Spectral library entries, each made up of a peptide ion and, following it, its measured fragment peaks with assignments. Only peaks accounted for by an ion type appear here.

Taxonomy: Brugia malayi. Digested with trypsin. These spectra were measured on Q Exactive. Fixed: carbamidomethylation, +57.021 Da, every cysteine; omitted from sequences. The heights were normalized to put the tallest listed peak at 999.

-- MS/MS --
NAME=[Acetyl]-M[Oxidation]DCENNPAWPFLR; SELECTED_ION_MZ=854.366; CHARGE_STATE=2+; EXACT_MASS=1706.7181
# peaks
102.055  52 immonium E;
120.081  129 immonium F;
133.043  88 immonium C(cam);
159.091  52 immonium W;
175.118  255 y1;
190.053  157 b1;
217.133  99 internal-PF-CO;
245.128  100 internal-PF;
248.069  33 internal-DC-CO;
271.176  60 y2-NH3;
276.064  55 internal-DC;
288.201  54 y2;
305.079  41 b2;
355.175  39 internal-PAW;
405.107  40 internal-DCE;
515.295  108 y4-NH3;
518.162  48 internal-CENN;
532.322  999 y4;
701.370  30 y5-NH3;
718.402  198 y5;
789.435  37 y6;
822.234  67 b6;
886.490  387 y7;
1000.531  45 y8;
1114.566  55 y9;
1243.610  35 y10
How sure: 99%

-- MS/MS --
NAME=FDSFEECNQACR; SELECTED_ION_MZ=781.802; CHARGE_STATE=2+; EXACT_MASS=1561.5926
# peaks
101.071  91 immonium Q;
102.055  79 immonium E;
120.081  999 immonium F;
133.043  101 immonium C(cam);
158.092  72 y1-NH3;
175.119  403 y1;
235.107  254 a2;
241.081  62 internal-EE-H2O;
249.123  49 internal-FE-CO;
259.092  55 internal-EE;
263.102  242 b2;
277.118  47 internal-FE;
318.123  48 y2-NH3;
332.125  178 b3-H2O;
335.149  142 y2;
350.134  97 b3;
364.149  39 internal-SFE;
406.186  139 y3;
534.245  84 y4;
642.242  46 y10-NH3^2;
648.287  112 y5;
650.757  58 y10^2;
772.803  145 prec-H2O^2;
808.320  312 y6;
937.360  353 y7;
1048.384  53 y8-H2O;
1066.405  282 y8;
1213.467  55 y9;
1300.499  95 y10
How sure: 99%

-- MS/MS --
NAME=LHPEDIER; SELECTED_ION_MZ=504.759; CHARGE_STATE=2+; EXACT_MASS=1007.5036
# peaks
102.055  77 immonium E;
110.071  999 immonium H;
158.092  88 y1-NH3;
175.118  342 y1;
199.107  82 internal-PE-CO;
201.123  63 internal-DI-CO;
215.138  68 internal-IE-CO;
223.154  293 a2;
227.102  86 internal-PE;
229.117  29 internal-DI;
243.134  28 internal-IE;
245.075  46 internal-ED;
251.149  729 b2;
304.160  50 y2;
342.128  262 internal-PED;
379.685  37 y6^2;
417.244  164 y3;
439.210  50 y7-H2O^2;
448.214  77 y7^2;
515.244  33 y4-NH3;
532.270  89 y4;
661.309  67 y5;
741.335  30 y6-NH3;
758.364  993 y6
How sure: 99%

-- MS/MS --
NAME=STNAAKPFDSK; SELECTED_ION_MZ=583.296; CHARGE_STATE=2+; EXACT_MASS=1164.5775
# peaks
120.081  113 immonium F;
129.102  999 y1-H2O;
130.086  263 y1-NH3;
143.081  262 internal-AA;
147.113  273 y1;
158.092  168 internal-NA-CO;
161.092  204 a2;
171.076  234 b2-H2O;
186.087  134 internal-NA;
189.087  184 b2;
198.087  40 internal-TN-H2O;
200.139  110 internal-AK;
216.097  78 internal-TN;
216.134  105 y2-H2O;
217.133  190 internal-PF-CO;
234.144  910 y2;
245.128  139 internal-PF;
257.124  127 internal-NAA;
285.119  126 b3-H2O;
287.134  51 internal-TNA;
303.129  166 b3;
331.160  58 y3-H2O;
346.171  51 a4;
349.171  170 y3;
360.154  351 internal-PFD;
374.166  220 b4;
427.193  45 b5-H2O;
445.204  108 b5;
447.186  77 internal-PFDS;
488.249  59 internal-KPFD;
489.255  269 y9^2;
496.239  73 y4;
539.780  62 y10^2;
573.297  34 b6;
574.287  139 prec-H2O^2;
575.281  132 y5-H2O;
593.291  695 y5;
721.386  164 y6;
792.423  261 y7;
863.459  140 y8;
932.445  314 b9;
977.508  137 y9
How sure: 99%